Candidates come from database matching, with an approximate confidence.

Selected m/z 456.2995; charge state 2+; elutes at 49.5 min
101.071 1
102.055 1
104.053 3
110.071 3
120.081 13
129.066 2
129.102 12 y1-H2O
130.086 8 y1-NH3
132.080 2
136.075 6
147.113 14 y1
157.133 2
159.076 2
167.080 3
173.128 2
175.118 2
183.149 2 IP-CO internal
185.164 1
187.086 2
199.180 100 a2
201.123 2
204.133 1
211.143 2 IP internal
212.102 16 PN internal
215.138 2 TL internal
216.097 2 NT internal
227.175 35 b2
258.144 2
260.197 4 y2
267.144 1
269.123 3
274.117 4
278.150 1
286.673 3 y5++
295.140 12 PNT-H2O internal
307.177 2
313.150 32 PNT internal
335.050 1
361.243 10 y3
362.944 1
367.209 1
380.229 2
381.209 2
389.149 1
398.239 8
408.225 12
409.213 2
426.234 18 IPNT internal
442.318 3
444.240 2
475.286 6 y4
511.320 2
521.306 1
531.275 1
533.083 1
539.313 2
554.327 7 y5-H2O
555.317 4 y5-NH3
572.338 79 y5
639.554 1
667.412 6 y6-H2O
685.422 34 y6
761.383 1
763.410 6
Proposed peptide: LIIPNTLK [very high, 99%]
Elemental formula: C43H78N10O11 | Monoisotopic mass: 910.5852 Da | Error: -0.8 ppm | Cleavages seen: 6 of 7 | Protein: TPM domain-containing protein (HMPREF9195_01830, A0AA87TEE7) | Location: 115-122 | Neutral mass: 910.584 Da | Order taken from the database: none

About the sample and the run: Sample details: material: cell pellet. Enzyme used for proteolysis: trypsin. MS/MS acquired on Q Exactive.